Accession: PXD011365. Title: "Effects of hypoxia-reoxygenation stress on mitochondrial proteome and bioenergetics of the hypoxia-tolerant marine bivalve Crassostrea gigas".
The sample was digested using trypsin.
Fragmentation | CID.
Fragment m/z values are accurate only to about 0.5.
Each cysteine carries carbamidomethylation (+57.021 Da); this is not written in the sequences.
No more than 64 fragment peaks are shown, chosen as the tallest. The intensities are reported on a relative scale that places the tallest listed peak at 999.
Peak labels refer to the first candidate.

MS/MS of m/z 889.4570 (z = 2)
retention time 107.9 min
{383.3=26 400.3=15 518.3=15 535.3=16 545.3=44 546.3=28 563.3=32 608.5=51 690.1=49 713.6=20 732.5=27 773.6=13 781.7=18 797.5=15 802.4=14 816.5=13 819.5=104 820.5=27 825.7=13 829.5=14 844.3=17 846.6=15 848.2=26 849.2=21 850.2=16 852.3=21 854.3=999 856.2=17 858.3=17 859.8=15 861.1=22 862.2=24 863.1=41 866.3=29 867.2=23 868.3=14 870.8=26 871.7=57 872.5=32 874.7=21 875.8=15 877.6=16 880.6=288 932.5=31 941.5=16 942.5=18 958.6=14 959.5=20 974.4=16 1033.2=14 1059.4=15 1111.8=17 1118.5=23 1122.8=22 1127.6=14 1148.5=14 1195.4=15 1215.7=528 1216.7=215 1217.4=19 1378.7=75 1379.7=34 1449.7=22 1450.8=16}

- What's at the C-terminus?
  The residue is lysine (K).

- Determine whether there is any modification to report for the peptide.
  No, there is none to report.

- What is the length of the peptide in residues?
  The peptide is 16 residues long.

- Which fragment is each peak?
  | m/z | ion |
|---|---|
| 732.5 | y7 |
| 819.5 | y8 +S |
| 932.5 | y9 +I |
| 1118.5 | y10 +W |
| 1215.7 | y11 +P |
| 608.5 | y11(2+) |
| 1378.7 | y12 +Y |
| 690.1 | y12(2+) |
| 1449.7 | y13 +A |
| 563.3 | b5 |
| 383.3 | b4-NH3 |
| 545.3 | b5-H2O |
| 880.6 | p-H2O(2+) |
| 820.5 | y8 M+1 |
| 1216.7 | y11 M+1 |
| 1379.7 | y12 M+1 |
| 1450.8 | y13 M+1 |

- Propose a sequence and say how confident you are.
  QSLAYPWISGNTALEK
Confidence: very strong, 99%

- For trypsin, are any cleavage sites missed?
  Missed cleavages: none.

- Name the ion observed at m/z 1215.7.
  The peak at m/z 1215.7 belongs to y11, i.e. the last 11 residues (PWISGNTALEK), charge 1+.